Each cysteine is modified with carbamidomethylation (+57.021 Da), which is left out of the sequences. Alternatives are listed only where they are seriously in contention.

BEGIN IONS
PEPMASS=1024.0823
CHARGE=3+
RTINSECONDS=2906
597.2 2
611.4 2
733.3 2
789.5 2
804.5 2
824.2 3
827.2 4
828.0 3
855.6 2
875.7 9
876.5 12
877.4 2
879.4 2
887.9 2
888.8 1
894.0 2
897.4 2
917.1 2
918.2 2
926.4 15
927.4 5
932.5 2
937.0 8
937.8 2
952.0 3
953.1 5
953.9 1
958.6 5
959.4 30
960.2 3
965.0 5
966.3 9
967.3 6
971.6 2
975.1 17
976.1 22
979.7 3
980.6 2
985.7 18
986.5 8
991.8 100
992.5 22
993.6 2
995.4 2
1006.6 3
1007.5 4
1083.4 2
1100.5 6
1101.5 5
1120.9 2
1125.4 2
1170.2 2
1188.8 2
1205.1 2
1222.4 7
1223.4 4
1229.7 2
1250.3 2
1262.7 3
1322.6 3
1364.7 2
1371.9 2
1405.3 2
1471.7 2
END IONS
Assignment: KAEGAGT[Phospho]EEEGT[Phospho]PKES[Phospho]EPQAAADATEVK, 85% or something else, 15%
Modifications: phosphorylation on T7, phosphorylation on T12 and phosphorylation on S16 | Monoisotopic mass: 3069.2142 Da | Precursor mass error: +3.5 ppm | Matched intensity: 45% | Protein: Brain acid soluble protein 1 (Basp1, Q91XV3) | Position in protein: 25-52 | Taxon: Mus musculus | Measured neutral mass: 3069.225 Da | Residues the ladder does not order: K1-E8, E10-G11, P13-E17, P18-A20, A22-D23, A24-K28
Explained peaks: 991.8 [prec-H3PO4+++] | 985.7 [b17++ or b18-H3PO4++] | 966.3 [y17++] | 875.7 [y16++] | 937.0 [b17-H3PO4++] | 1222.4 [b12-H3PO4] | 1100.5 [y11] | 953.1 [b9] | 1101.5 [y11 isotope] | 1223.4 [b12-H3PO4 isotope] | 824.2 [b8] | 1322.6 [y25-H3PO4++] | 1262.7 [b23++] | 733.3 [y7] | 1120.9 [b21-H3PO4++] | 804.5 [y8]

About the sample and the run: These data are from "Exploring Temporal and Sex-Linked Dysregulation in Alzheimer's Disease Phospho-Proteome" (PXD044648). Species of origin: Mus musculus. Conditions of this sample: material: hippocampus; time: 9 months of age; extract: TiO2-enriched phosphopeptides. The digest was prepared with trypsin. Spectra from LTQ Orbitrap Elite, fragmentation method CID. Fragment tolerance: 0.5 m/z.